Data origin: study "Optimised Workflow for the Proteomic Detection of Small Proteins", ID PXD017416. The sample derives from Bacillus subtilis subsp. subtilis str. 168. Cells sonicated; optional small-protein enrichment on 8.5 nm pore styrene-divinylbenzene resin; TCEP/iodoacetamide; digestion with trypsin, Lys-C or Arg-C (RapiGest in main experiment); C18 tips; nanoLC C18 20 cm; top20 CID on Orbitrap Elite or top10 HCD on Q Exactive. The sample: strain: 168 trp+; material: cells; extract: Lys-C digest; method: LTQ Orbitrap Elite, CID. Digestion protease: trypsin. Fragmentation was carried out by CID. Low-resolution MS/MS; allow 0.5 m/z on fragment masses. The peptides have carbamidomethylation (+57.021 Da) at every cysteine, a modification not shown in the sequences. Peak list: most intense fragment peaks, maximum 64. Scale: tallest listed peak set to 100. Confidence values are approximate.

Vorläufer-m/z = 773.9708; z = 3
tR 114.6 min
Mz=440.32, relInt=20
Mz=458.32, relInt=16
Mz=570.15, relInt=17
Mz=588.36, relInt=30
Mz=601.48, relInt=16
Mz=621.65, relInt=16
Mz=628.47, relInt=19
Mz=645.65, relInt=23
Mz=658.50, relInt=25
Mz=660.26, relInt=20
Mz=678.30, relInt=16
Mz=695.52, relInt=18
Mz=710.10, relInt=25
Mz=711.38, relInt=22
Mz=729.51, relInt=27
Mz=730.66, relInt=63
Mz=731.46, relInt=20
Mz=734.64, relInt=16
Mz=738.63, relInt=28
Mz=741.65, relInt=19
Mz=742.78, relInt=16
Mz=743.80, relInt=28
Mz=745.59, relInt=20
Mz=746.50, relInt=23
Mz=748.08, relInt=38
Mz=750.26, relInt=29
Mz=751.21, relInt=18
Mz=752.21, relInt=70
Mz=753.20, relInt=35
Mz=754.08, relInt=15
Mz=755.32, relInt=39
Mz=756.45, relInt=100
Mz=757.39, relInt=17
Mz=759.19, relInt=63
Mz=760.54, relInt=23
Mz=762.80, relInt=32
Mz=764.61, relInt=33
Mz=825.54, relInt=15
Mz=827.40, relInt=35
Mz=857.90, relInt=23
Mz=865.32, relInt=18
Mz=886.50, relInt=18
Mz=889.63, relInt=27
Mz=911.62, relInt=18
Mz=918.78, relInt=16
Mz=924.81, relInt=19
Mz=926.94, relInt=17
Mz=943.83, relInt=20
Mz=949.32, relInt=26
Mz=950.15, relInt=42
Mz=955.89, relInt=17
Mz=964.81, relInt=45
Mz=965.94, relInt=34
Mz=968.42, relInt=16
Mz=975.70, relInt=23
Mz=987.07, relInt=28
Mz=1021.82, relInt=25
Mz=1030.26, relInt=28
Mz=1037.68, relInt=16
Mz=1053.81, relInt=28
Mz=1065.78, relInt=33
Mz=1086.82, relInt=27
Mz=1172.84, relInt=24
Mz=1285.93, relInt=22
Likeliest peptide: (+43.01)-VTTLYGTCCGQCQCPVDEE
Chance of being right: 0.40
Also possible: anything else 0.60
Marked peaks: 440.32 = b4-H2O | 458.32 = b4 | 588.36 = y5 | 660.26 = b6-H2O | 678.30 = b6 | 748.08 = y6 | 964.81 = b16++